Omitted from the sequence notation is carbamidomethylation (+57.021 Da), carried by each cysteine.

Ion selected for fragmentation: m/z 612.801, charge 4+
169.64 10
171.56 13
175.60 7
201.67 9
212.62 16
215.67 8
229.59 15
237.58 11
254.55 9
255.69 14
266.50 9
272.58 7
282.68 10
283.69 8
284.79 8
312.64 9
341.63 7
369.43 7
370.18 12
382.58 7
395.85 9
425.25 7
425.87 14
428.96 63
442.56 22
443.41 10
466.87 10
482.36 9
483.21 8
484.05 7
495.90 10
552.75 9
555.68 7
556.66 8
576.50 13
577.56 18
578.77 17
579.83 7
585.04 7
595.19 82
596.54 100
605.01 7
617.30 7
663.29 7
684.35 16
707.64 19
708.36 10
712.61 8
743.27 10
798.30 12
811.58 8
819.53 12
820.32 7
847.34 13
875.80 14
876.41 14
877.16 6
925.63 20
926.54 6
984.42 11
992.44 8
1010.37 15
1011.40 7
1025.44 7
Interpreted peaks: 743.27 y6, 811.58 b8, 819.53 y14(2+), 875.80 y15(2+), 925.63 y16(2+) or b9
Call: NNVASLVINKVDHSDVGEYSCK (90%)
Mods: only the fixed ones; Share of listed intensity explained: 7%; Source protein: Titin (TTN, Q8WZ42); Taxon: Homo sapiens; Residues whose order the peaks leave open: N1-V7, N9-V16, G17-K22

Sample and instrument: The sample was taken from Homo sapiens. Cryosections lysed in SDS buffer with sonication, reduced (TCEP), alkylated (IAA), S-Trap trypsin digestion; nano-LC C18 120 min gradient, DIA acquisition on Orbitrap with iRT standards; MaxQuant library-based LFQ. Recorded for this sample: material: skeletal muscle biopsy; clinical group: healthy (no neuromuscular disorder); extract: whole tissue protein lysate, tryptic digest. Digestion enzyme: trypsin. Instrument and fragmentation method: Orbitrap Fusion Lumos, HCD. The fragment scans are low resolution (about ±0.5 m/z).